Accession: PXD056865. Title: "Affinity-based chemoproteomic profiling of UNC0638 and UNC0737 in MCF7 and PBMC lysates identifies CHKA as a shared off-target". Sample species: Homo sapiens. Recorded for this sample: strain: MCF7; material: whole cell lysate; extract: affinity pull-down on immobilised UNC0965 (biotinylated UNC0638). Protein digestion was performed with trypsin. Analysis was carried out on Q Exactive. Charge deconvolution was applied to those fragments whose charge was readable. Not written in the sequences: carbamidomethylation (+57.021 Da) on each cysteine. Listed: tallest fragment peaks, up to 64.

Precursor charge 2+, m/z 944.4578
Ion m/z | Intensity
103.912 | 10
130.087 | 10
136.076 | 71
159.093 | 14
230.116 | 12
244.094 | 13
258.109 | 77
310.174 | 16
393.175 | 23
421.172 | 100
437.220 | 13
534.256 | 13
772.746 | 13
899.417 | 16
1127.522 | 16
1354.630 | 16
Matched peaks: y2 (310.174); y7 (899.417); y9 (1127.522); y11 (1354.630); b2 (258.109); b3 (421.172); b4 (534.256); y1-NH3 (130.087); a2 (230.116); a3 (393.175); int(QD) (244.094); imm. Y (136.076)
Match: [+43.0058]-DVYIVQDLMETDLYK [about even]
Neutral mass: 1886.901 Da